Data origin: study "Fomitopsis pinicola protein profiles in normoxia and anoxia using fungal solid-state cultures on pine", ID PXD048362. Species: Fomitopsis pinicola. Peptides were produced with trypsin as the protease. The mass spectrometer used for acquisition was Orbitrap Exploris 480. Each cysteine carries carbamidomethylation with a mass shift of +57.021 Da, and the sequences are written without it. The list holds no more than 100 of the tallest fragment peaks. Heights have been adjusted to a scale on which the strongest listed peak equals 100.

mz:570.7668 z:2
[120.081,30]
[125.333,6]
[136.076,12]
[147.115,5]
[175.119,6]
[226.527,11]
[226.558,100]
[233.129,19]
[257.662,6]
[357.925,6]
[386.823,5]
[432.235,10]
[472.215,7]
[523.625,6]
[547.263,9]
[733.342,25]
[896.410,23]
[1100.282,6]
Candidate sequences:
* FPYWDWAR - very strong
Mods: none; Molecular formula: C58H69N13O12; Intensity explained: 39%; Source protein: tyrosinase (FOMPIDRAFT_33295, S8EQQ2); Residues: 135-142; Neutral mass: 1139.519 Da
Fragment assignments: 120.081 -> imm F, 136.076 -> imm Y, 175.119 -> y1, 432.235 -> y3, 547.263 -> y4, 733.342 -> y5, 896.410 -> y6